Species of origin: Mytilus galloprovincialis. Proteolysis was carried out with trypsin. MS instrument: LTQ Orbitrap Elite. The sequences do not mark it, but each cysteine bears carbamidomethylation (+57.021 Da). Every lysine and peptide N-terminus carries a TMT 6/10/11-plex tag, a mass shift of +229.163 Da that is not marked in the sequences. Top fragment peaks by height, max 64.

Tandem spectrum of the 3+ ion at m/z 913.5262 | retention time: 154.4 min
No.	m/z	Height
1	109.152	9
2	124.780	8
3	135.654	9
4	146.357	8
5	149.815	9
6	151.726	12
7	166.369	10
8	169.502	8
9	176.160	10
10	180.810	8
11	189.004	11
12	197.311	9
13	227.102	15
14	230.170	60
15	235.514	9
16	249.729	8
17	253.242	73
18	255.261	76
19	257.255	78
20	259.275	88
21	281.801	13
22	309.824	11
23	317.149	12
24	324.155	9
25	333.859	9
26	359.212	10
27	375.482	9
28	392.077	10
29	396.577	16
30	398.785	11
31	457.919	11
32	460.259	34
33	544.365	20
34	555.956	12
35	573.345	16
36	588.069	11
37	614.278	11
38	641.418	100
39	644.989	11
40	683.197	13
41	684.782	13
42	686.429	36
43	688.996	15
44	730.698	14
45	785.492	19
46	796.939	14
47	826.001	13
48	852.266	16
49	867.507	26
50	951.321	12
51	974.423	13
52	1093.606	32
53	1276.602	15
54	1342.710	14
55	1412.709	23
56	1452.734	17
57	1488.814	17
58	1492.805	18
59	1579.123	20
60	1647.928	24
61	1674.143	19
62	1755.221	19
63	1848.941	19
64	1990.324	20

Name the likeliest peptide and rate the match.
ETLLVMSGLKDPEPEPPAK
Confidence in the match: 99%

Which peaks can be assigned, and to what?
y4 (641.418); intact tag (230.170); b4 (686.429); b2 (460.259); y8 (1093.606); y6 (867.507); y3 (544.365); b5 (785.492); b3 (573.345); b1 (359.212); int PEP (324.155)

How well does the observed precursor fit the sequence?
Theoretical m/z 913.5254; mass error +0.9 ppm.